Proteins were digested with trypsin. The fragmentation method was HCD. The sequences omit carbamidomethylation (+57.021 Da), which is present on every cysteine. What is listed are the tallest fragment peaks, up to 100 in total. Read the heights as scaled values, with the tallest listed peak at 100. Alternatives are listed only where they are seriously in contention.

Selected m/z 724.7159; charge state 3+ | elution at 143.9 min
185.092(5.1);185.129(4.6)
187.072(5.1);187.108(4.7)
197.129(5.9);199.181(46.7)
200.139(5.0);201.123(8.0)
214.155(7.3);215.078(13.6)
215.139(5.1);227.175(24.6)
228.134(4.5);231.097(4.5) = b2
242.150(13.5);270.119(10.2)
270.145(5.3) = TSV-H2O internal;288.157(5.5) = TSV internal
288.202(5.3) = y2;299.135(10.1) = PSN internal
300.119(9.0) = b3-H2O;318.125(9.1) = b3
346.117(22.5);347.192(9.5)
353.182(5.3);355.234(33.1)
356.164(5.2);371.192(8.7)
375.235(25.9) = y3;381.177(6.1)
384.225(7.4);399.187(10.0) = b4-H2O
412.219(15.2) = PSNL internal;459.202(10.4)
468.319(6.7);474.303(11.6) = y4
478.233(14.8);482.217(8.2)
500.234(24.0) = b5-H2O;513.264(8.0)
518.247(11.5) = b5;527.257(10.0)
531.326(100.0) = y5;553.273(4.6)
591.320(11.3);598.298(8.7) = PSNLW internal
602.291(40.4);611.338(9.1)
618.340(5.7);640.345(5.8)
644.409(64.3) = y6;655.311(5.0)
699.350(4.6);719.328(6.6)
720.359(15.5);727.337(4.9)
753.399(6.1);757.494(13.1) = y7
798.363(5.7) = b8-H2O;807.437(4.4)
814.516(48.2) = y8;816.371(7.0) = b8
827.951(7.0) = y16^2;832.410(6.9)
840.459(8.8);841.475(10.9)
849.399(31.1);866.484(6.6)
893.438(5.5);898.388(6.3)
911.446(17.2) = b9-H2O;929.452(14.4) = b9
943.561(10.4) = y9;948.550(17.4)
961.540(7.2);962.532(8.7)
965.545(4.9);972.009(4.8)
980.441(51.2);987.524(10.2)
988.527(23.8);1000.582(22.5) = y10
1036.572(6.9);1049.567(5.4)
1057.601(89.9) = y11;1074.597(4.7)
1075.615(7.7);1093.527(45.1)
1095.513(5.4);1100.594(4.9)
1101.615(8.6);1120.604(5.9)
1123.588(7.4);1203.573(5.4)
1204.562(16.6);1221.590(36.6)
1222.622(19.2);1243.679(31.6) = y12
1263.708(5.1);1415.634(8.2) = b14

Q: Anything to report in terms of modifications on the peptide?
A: Yes. To be listed: deamidation on Q13.

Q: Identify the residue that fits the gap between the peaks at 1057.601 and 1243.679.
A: With a residue mass of 186.079, tryptophan (W) matches the gap of 186.078.

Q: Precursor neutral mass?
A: 2171.126 Da, obtained as 3 × (m/z − 1.00728).

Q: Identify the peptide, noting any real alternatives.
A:
  ETSVTPSNLWGGQ(deam)GLLGVSIR, 99%

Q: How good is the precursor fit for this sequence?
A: Expected m/z 724.7147; deviation +1.7 ppm.

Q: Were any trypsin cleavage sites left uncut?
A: Count: 0.

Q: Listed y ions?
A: y2, y3, y4, y5, y6, y7, y8, y9, y10, y11, y12 and y16.

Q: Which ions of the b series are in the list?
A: b2, b3, b5, b8, b9 and b14.